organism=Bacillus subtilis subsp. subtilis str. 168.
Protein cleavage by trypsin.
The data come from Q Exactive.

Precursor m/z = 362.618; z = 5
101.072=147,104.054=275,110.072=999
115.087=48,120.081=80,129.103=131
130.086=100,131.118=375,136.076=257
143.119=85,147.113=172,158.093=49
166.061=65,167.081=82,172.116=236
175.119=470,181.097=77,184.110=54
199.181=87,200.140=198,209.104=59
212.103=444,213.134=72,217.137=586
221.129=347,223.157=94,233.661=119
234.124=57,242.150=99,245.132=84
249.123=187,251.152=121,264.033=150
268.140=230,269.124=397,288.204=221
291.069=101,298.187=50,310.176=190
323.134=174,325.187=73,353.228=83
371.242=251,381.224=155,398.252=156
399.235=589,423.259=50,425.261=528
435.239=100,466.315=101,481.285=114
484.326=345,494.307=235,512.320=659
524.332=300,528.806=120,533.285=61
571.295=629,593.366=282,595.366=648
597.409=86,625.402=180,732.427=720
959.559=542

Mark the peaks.
175.119 (y1), 288.204 (y2), 425.261 (y3), 213.134 (y3(2+)), 524.332 (y4), 595.366 (y5), 298.187 (y5(2+)), 732.427 (y6), 423.259 (y7(2+)), 959.559 (y8), 528.806 (y9(2+)), 399.235 (b3), 512.320 (b4), 625.402 (b5), 158.093 (y1-NH3), 268.140 (b2-H2O), 269.124 (b2-NH3), 381.224 (b3-H2O), 494.307 (b4-H2O), 371.242 (a3), 484.326 (a4), 597.409 (a5), 184.110 (PN-CO internal), 209.104 (HA internal), 212.103 (PN internal), 223.157 (IH-CO internal), 242.150 (LQ internal), 251.152 (IH internal), 325.187 (PNI internal), 533.285 (PNIHA internal), 101.072 (Imm-Q), 110.072 (Imm-H)

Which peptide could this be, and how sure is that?
ERLILQPNIHAVHIR (prob. 0.99)

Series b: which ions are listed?
b3, b4 and b5.

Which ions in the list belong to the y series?
y1, y2, y3, y4, y5, y6, y7, y8 and y9.